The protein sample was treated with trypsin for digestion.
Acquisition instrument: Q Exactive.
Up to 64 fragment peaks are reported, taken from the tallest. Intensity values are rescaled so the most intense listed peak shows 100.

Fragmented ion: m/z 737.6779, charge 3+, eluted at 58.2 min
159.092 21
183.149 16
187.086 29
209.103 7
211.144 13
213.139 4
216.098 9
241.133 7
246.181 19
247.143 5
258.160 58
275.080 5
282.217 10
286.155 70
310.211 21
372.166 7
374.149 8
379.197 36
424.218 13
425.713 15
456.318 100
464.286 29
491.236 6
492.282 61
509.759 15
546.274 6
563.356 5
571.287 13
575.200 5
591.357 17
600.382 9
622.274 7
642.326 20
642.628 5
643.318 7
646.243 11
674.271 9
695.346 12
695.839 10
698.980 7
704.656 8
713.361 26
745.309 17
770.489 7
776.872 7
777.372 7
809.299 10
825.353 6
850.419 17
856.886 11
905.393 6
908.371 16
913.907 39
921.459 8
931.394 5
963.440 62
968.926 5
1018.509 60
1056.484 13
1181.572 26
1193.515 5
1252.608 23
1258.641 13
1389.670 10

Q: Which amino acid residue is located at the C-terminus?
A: K, that is, lysine.

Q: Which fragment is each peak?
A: y4 (424.218), y5 (571.287), y6 (642.326), y7 (713.361), y8 (850.419), y8++ (425.713), y9 (921.459), y10 (1018.509), y10++ (509.759), y11 (1181.572), y12 (1252.608), y13 (1389.670), y14++ (776.872), y15++ (856.886), y16++ (913.907), y17++ (963.440), y17+++ (642.628), y18++ (1056.484), y18+++ (704.656), b2 (286.155), b9 (1193.515), y16-NH3++ (905.393), a2 (258.160), int HA (209.103), int NC[Carbamidomethyl] (275.080), int YHA (372.166), int VNC[Carbamidomethyl] (374.149), int NC[Carbamidomethyl]YH (575.200), immonium W (159.092), y14++ iso1 (777.372)

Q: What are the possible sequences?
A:
- VWVNC[Carbamidomethyl]YHAYPAHAAFGGYK [secure, 99%]